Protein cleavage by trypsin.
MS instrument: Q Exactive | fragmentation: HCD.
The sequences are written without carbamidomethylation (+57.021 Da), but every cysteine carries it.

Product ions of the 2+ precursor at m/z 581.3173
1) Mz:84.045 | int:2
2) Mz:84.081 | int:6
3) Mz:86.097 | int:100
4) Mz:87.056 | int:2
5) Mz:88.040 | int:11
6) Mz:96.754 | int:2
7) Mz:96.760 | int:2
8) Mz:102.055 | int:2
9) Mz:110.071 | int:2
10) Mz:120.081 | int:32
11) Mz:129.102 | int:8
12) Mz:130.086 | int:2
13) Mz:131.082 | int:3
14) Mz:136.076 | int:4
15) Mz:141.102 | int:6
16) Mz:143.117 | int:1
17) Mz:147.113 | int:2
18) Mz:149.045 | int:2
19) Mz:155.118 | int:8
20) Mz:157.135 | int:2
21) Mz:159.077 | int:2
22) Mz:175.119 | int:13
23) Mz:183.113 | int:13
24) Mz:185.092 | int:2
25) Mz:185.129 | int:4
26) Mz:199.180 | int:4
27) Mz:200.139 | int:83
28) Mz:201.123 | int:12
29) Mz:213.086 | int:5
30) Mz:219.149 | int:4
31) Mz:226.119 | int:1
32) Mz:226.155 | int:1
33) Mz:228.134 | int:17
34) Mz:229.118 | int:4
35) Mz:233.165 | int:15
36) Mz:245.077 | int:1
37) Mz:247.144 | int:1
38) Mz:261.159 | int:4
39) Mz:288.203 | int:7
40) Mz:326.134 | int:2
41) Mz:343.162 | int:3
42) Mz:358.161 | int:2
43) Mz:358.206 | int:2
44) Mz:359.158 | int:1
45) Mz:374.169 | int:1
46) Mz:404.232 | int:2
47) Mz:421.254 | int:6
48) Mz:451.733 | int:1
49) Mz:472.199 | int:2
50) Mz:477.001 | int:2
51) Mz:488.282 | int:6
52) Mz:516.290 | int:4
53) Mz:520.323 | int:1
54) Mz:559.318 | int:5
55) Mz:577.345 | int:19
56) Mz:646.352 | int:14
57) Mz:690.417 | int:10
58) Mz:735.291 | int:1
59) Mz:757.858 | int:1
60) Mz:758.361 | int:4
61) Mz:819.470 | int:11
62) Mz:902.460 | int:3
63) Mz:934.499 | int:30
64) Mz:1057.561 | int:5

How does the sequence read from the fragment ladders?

The precursor is at m/z 581.3173, its charge is 2+, and its neutral mass is 1160.620 Da.

y series, read from the C-terminus, starting from water plus a proton (19.018):
y1 175.119: +156.101 = R
y3 421.254: +246.135 = a gap (could be F + V, in either order)
y4 520.323: +99.069 = V
y5 577.345: +57.022 = G
y7 819.470: +242.125 = a gap (could be E + L/I, or K + N, in either order)
y8 934.499: +115.029 = D
The last y ion falls 227.13 short of MH+, which corresponds to a gap (could be A + R, or L/I + N, or Q + V, in either order)

b series, N-terminal end first, starting from the mass of a proton (1.007):
b2 228.134: +227.127 = a gap (could be A + R, or L/I + N, or Q + V, in either order)
b3 343.162: +115.028 = D
b4 472.199: +129.037 = E

From b 472.199, y 577.345 and the neutral mass: 113.09 = L/I

The steps fix <227.127>DELGV<246.135>R, where a mass stands for residues that they leave open. Any L could be I.

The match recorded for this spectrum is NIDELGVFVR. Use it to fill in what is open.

The gap of 227.127 is NI, calculated 227.127.
The gap of 246.135 is FV, calculated 246.137.
The whole peptide comes to 1160.619 Da, against 1160.620 measured.

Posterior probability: 0.99
Explained peaks:
175.119	y1+
421.254	y3+
520.323	y4+
577.345	y5+
819.470	y7+
934.499	y8+
228.134	b2+
343.162	b3+
472.199	b4+
404.232	y3-NH3+
326.134	b3-NH3+
87.056	a1+
200.139	a2+
201.123	int(ID-CO)
219.149	int(VF-CO)
229.118	int(ID)
245.077	int(DE)
247.144	int(VF)
358.161	int(IDE)
84.045	immonium E-H2O
86.097	immonium L/I
88.040	immonium D
102.055	immonium E
120.081	immonium F